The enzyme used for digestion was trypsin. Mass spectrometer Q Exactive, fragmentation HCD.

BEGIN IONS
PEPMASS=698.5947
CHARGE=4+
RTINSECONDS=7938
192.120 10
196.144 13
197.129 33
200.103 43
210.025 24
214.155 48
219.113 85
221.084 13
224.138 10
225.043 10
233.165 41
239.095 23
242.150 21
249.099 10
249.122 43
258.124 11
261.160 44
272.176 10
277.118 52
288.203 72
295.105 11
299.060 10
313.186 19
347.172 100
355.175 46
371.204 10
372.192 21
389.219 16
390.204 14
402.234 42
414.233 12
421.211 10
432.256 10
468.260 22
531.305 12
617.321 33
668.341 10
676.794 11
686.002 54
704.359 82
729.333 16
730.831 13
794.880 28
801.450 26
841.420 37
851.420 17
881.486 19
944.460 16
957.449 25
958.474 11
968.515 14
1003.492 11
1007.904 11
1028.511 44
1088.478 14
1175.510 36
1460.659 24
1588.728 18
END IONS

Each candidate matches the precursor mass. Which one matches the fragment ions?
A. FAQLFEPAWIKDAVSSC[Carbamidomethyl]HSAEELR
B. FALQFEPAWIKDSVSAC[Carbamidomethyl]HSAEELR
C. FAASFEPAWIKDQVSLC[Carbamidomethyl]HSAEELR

A, FAQLFEPAWIKDAVSSC[Carbamidomethyl]HSAEELR. Totals of matched b and y ions: 17 for A, 14 for B and 6 for C.

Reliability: very high
Matched peaks:
- AQ internal, 200.103
- QL-CO internal, 214.155
- b2+, 219.113
- LF-CO internal, 233.165
- QL internal, 242.150
- FE-CO internal, 249.122
- AW internal, 258.124
- LF internal, 261.160
- FE internal, 277.118
- y2+, 288.203
- AQL internal, 313.186
- b3+, 347.172
- PAW internal, 355.175
- LFE-H2O internal, 372.192
- QLF internal, 389.219
- LFE internal, 390.204
- KDAV internal, 414.233
- y7++, 421.211
- PAWI internal, 468.260
- y5+, 617.321
- y18+++, 686.002
- y6+, 704.359
- y13++, 730.831
- y14++, 794.880
- y7+, 841.420
- y15++, 851.420
- y16++, 944.460
- y18++, 1028.511
- y9+, 1088.478
- y10+, 1175.510
- y13+, 1460.659
- y14+, 1588.728